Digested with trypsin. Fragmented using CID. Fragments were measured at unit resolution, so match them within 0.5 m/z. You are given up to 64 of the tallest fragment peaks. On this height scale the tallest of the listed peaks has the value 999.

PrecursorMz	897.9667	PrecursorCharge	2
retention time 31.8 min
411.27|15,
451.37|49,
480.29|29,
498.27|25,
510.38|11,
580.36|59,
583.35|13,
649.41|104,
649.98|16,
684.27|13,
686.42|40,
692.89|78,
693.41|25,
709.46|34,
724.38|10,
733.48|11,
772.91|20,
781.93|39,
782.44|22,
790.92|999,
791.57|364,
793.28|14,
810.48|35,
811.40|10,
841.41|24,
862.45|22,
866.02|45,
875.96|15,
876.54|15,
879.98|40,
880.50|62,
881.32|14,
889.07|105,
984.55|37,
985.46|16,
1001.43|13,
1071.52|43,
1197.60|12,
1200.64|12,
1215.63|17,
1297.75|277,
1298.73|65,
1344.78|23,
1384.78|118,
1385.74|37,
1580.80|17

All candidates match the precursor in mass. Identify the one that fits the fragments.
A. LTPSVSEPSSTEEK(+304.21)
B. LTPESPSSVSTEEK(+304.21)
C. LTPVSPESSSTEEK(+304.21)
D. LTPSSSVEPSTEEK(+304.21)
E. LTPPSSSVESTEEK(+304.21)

Answer: C

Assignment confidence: 0.99
Matched peaks: 790.92 = y12++ | 1297.75 = y9 | 1384.78 = y10 | 889.07 = precursor-H2O++ | 649.41 = y9++ | 692.89 = y10++ | 1298.73 = y9 iso1 | 580.36 = y2 | 451.37 = y1 | 1071.52 = y7 | 781.93 = y12-H2O++ | 984.55 = y6 | 1385.74 = y10 iso1 | 810.48 = y4 | 709.46 = y3 | 480.29 = b5-H2O | 498.27 = b5 | 841.41 = y13++ | 1344.78 = b13 | 1215.63 = b12 | 411.27 = b4 | 1197.60 = b12-H2O | 724.38 = b7